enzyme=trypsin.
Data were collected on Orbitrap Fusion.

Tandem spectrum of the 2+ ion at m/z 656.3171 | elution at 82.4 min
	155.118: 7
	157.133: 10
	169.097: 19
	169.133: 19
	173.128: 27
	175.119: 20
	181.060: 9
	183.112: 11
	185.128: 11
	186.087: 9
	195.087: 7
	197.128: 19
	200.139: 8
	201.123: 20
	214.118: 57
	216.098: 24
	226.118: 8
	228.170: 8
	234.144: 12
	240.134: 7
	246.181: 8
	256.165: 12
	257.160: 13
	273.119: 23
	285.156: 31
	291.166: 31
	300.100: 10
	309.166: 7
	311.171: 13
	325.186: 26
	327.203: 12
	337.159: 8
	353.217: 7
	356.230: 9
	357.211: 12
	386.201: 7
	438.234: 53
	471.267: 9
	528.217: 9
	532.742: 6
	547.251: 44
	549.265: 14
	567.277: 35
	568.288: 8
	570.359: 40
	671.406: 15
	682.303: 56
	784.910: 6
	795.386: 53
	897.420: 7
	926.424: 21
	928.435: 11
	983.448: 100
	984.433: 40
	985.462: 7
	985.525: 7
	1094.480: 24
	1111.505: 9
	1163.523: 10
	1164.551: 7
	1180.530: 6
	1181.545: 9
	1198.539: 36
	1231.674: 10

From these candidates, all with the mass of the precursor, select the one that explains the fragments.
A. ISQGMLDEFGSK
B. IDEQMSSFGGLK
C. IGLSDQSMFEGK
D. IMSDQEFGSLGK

The peptide is ISQGMLDEFGSK (A).

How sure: almost certain
Assigned peaks: a2 = 173.128; b2-18 = 183.112; int QG = 186.087; b2 = 201.123; int SQ = 216.098; y2 = 234.144; int SQG = 273.119; y3 = 291.166; b3-18 = 311.171; b4 = 386.201; y4 = 438.234; y10-18(2+) = 547.251; y5-18 = 549.265; y5 = 567.277; y6 = 682.303; y7 = 795.386; y8 = 926.424; y9 = 983.448; y10-17 = 1094.480; y10 = 1111.505; y11-18 = 1180.530; y11 = 1198.539
Probably mixed in: AAAAIAAGHFDGQITPVQVK/3 at m/z 655.69, with b3 = 214.118; y2 = 246.181; b4 = 285.156; y5 = 570.359; y6 = 671.406; y11 = 1231.674